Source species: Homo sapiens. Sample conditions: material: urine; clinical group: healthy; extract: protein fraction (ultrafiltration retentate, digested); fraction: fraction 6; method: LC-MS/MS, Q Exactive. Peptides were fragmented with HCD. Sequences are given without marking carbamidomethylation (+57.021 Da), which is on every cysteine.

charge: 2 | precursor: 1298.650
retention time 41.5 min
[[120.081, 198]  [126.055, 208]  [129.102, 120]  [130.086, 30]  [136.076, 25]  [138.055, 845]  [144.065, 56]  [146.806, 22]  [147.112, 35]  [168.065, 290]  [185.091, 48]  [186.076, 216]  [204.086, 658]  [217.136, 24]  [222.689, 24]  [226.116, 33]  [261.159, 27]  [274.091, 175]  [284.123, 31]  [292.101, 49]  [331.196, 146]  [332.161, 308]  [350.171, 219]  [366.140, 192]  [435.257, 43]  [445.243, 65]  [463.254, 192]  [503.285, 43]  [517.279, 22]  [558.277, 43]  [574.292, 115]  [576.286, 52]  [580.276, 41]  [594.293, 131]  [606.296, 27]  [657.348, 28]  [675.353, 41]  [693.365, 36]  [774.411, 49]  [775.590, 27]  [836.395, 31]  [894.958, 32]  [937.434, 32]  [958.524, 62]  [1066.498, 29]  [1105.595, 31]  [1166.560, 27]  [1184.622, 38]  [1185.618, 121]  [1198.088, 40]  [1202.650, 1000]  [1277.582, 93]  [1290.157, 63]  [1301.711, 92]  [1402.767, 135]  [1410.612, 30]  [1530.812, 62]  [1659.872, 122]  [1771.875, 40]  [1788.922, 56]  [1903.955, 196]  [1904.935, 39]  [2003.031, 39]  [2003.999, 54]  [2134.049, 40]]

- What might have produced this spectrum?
  TTFLMVDEEQTVPFALRDENLK (99%)

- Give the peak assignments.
  120.081 = immonium F, 129.102 = y1-H2O, 130.086 = y1-NH3, 147.112 = y1, 185.091 = b2-H2O, 261.159 = int. FL, 332.161 = b3-H2O, 350.171 = b3, 435.257 = a4, 445.243 = b4-H2O, 463.254 = b4, 503.285 = y4, 576.286 = b5-H2O, 594.293 = b5, 675.353 = b6-H2O, 693.365 = b6, 774.411 = y6, 894.958 = y15(2+), 937.434 = b8, 958.524 = y8, 1105.595 = y9, 1185.618 = y10-NH3, 1202.650 = y10, 1277.582 = b11-H2O, 1290.157 = precursor-NH3(2+), 1301.711 = y11, 1402.767 = y12, 1530.812 = y13, 1659.872 = y14, 1771.875 = y15-NH3, 1788.922 = y15, 1903.955 = y16, 2003.031 = y17, 2134.049 = y18

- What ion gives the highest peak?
  m/z 1202.650 corresponds to y10, i.e. the last 10 residues (PFALRDENLK), charge 1+.

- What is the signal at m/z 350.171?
  m/z 350.171 is labelled b3, which refers to the first 3 residues (TTF), charge 1+.

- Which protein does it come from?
  Hemicentin-1 (HMCN1, Q96RW7), residues 5567 to 5588.

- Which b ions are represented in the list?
  b3, b4, b5, b6 and b8.